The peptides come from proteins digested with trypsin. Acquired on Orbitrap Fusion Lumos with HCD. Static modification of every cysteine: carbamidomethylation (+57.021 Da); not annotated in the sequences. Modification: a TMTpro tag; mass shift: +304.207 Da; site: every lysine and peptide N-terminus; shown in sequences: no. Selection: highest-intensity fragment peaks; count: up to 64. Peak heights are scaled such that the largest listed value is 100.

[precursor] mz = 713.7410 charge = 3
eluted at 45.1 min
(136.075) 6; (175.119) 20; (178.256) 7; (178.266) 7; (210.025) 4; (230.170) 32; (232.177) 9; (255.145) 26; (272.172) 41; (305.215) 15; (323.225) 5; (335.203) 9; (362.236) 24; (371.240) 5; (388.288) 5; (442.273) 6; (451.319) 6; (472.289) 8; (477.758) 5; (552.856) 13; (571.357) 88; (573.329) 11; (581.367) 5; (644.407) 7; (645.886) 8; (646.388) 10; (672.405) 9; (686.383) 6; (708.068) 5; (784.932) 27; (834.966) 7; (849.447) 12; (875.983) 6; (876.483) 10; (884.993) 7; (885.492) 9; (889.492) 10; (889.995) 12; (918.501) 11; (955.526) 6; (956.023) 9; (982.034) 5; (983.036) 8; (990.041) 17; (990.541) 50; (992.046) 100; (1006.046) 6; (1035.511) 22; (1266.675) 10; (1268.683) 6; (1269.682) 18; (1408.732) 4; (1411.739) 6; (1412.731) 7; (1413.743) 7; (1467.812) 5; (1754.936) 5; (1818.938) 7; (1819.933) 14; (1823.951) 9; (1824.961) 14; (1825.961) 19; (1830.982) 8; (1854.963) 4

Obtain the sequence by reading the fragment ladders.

Precursor: m/z 713.7410; charge: 3+; neutral mass: 2138.201 Da.

y series (read from the C-terminus; start 19.018, water plus a proton):
y1 175.119: +156.101 = R
y2 272.172: +97.053 = P
y3 371.240: +99.068 = V
y4 472.289: +101.049 = T
y5 571.357: +99.068 = V
y6 686.383: +115.026 = D
y7 849.447: +163.064 = Y
y ion 1035.511: +186.064 = a gap that fits W, or A + D, or E + G (order open)
y ion 1467.812: +432.301 = K(+304.21)
Last y ion to MH+: 671.40 = a stretch that the mass alone does not identify

Stepping through the b ions from the N-terminus, beginning from a proton (1.007):
b1 362.236: +361.229 = G with the terminal +304.21
b3 573.329: +211.093 = a gap that fits N + P (order open)
b4 672.405: +99.076 = V

From these steps alone: G[gap 211.093]VK[gap 186.064]YDVTVPR.

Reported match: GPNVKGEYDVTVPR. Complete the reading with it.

- PN: calculated 211.096, observed 211.093
- GE: calculated 186.064, observed 186.064
The peptide's calculated mass is 2138.198 Da.

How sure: confident, 99%
Peak annotations:
136.075	imm Y
175.119	y1
255.145	y2-NH3
272.172	y2
305.215	intact tag
362.236	b1
371.240	y3
472.289	y4
552.856	b5²⁺
571.357	y5
573.329	b3
581.367	b6²⁺
644.407	a4
645.886	b7²⁺
646.388	b7²⁺+i
672.405	b4
686.383	y6
708.068	prec-NH3³⁺
784.932	b9²⁺
849.447	y7
875.983	b11-H2O²⁺
876.483	b11-NH3²⁺
884.993	b11²⁺
885.492	b11²⁺+i
889.492	y13²⁺
889.995	y13²⁺+i
1035.511	y9
1467.812	y10